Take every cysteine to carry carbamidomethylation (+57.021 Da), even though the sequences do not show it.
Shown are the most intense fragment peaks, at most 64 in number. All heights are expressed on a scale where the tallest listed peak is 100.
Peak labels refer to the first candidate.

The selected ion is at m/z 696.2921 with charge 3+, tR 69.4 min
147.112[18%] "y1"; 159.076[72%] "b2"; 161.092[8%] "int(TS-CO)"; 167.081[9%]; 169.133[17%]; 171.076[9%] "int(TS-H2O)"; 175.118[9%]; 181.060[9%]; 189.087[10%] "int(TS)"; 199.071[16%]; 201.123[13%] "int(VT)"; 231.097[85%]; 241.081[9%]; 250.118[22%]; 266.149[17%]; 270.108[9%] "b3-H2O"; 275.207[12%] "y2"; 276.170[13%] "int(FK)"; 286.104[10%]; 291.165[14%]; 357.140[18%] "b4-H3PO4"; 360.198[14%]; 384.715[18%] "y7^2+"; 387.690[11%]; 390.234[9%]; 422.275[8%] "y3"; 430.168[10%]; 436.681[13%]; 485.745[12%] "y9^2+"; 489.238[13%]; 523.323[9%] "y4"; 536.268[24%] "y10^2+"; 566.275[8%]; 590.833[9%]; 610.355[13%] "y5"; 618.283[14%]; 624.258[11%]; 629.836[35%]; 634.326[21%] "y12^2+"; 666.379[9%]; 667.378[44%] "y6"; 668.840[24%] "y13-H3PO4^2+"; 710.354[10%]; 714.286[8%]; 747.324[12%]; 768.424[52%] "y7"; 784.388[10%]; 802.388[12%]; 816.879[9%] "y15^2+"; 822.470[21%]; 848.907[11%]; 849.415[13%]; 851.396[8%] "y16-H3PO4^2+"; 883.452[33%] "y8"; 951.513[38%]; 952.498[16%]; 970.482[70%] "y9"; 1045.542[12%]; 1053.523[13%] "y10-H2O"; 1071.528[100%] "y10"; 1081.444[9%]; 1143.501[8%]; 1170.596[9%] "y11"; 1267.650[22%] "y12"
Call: SAES(+79.97)PTS(+79.97)PVTSDTGSTFKK [98%]
Mods: phosphorylation on S4 and phosphorylation on S7; Formula: C81H133N21O39P2; Calculated monoisotopic mass: 2085.8545 Da; Precursor error: -0.0 ppm; Explained intensity: 55%; Cleavages seen: 14 of 18; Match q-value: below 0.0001; Neutral mass: 2085.854 Da

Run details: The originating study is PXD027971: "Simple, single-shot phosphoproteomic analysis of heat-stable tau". The study covers Macaca mulatta and Rattus norvegicus. The sample: material: dorsolateral prefrontal cortex; time: 15.5 years of age; age group: young; extract: heat-stable fraction, TiO2 phosphopeptide enrichment. The proteins had been digested by trypsin. Which instrument? Q Exactive.